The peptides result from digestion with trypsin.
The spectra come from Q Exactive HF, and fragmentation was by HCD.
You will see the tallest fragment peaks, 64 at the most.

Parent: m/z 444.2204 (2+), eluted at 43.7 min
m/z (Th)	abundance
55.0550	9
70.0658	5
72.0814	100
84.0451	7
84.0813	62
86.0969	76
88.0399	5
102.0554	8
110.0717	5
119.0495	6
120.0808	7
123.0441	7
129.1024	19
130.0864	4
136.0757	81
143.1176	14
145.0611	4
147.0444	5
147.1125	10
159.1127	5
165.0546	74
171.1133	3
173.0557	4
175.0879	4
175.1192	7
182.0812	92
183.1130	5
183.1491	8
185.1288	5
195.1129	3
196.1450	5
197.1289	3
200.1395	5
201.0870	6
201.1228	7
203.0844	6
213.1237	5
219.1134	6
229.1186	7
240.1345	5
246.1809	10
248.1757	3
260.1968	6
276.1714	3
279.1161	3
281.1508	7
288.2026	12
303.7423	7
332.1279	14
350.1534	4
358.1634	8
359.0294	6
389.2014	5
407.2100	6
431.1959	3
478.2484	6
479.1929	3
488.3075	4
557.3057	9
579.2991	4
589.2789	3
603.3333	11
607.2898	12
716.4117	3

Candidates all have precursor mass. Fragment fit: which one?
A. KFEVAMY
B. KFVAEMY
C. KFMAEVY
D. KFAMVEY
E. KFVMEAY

KFMAEVY (C). Matches among the b and y ions: 2 for A, 2 for B, 6 for C, 3 for D and 2 for E.

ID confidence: highly likely
Annotation:
V immonium 72.0814
y1 182.0812
Y immonium 136.0757
K-NH3 immonium 84.0813
internal-MAE 332.1279
b5 607.2898
E immonium 102.0554
F immonium 120.0808
y2 281.1508
E-H2O immonium 84.0451
b4 478.2484
b3 407.2100
b3-H2O 389.2014
a5 579.2991
internal-FMA 350.1534
internal-MAEV 431.1959
internal-FMAE 479.1929
a2 248.1757
b2 276.1714
b5-H2O 589.2789